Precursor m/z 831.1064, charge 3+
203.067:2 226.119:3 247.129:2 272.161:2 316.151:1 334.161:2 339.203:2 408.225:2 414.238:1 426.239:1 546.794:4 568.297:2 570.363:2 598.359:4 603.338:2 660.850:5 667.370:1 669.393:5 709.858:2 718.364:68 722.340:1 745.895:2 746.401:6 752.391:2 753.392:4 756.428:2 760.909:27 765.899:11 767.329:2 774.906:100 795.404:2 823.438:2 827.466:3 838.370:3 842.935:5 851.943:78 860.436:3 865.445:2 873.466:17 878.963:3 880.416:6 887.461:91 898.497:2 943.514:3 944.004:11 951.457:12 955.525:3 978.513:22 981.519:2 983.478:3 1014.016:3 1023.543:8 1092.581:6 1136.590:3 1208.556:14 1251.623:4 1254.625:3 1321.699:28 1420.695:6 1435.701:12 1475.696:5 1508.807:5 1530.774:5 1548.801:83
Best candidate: KVADALASAAGHLDDLPGALSALSDL (prob. 99%)
Molecular formula: C108H179N29O38; Error: +0.3 ppm; Share of listed intensity explained: 73%; Bonds covered: 18 of 25; Neutral mass: 2490.297 Da
Peak assignments: b16²⁺ = 774.906 | b19²⁺ = 887.461 | b16 = 1548.801 | b18²⁺ = 851.943 | b15²⁺ = 718.364 | b21-H2O²⁺ = 978.513 | b16-H2O²⁺ = 765.899 | b20²⁺ = 944.004 | b12 = 1092.581 | b14²⁺ = 660.850 | b7 = 669.393 | b18-H2O²⁺ = 842.935 | b6 = 598.359 | b12²⁺ = 546.794 | y10 = 943.514 | b11 = 955.525 | internal PGA = 226.119 | b9 = 827.466 | b8 = 756.428 | b13²⁺ = 603.338 | y3 = 334.161 | b17²⁺ = 823.438 | b10 = 898.497 | internal LAS = 272.161 | y2 = 247.129 | internal LPGA = 339.203 | b15-NH3²⁺ = 709.858 | internal SD = 203.067 | a6 = 570.363 | b4 = 414.238 | internal PGALS = 426.239 | y3-H2O = 316.151

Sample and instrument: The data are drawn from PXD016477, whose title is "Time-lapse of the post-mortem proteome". Organism of origin: Mus musculus. This study follows the proteome of the mouse mandible (dentary) through post-mortem time to see which cellular pathways persist or change after death. Dentaries from adult male mice kept at 21 °C after death were collected at 1, 3, 6, 24, 96, 168 and 720 h post-mortem, with three or four dentaries per time point, and compared by label-free spectral counting. Sample conditions: strain: CBB6F1; material: mandible (dentary); genotype: wild type; treatment: post-mortem at 21 °C; time: 24 h post-mortem. enzyme=trypsin. Measurements were performed with Q Exactive as the instrument.